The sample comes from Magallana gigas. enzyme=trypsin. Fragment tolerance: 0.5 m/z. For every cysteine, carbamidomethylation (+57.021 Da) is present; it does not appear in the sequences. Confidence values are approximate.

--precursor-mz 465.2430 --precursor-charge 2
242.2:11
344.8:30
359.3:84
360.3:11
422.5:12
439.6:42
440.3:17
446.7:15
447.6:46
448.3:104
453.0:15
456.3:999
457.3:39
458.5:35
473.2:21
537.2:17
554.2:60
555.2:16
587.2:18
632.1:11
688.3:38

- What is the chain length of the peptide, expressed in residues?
  Length: 8 residues.

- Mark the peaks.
  y3 +PSR 359.3
y4 +N 473.2
y6 +TN 688.3
y6^2 344.8
b4 457.3
b5-NH3 554.2
precursor-H2O^2 456.3
y3 13C 360.3
b5-NH3 13C 555.2

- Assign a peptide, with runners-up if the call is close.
  QLTNNPSR - 0.99

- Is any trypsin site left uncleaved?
  Missed sites: 0.